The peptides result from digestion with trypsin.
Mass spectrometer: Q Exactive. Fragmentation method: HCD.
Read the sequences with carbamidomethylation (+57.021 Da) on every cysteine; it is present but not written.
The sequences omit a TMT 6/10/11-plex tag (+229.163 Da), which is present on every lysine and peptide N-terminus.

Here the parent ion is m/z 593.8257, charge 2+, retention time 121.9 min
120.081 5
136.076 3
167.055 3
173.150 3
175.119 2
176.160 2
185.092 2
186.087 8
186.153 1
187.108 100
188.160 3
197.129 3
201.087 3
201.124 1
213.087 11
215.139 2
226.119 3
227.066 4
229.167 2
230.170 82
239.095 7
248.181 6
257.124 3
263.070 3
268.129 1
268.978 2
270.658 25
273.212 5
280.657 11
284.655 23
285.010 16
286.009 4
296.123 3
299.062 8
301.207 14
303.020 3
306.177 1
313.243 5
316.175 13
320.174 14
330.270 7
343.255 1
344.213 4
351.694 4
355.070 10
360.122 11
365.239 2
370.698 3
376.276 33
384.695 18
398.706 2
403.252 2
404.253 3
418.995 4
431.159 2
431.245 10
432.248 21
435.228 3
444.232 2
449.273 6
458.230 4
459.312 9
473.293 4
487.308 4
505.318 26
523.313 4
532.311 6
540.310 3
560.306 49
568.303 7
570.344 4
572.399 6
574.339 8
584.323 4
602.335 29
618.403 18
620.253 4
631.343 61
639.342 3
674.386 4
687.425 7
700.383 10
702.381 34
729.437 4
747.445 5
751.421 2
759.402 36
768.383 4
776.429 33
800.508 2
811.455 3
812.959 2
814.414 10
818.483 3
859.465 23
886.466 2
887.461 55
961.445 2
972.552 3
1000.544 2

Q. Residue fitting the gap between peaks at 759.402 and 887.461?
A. Gap: 128.059 | Match: glutamine (Q) | Residue mass: 128.059

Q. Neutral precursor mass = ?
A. The expression (m/z − 1.00728) × 2 evaluates to 1185.637 Da.

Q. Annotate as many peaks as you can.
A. y_2 +PA 187.108; b_1 +A 301.207; b_2 +M 432.248; b_3 +Q 560.306; b_4 +A 631.343; b_5 +A 702.381; b_6 +G 759.402; b_7 +Q 887.461; b_8 +I 1000.544; a_1 273.212; a_2 404.253; a_3 532.311; a_5 674.386; a_7 859.465; a_8 972.552; int AGQ 257.124; whole tag 230.170

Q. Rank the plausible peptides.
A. AMQAAGQIPA
Estimated confidence: firm, 99%

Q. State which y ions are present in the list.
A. y2.

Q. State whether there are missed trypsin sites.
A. None.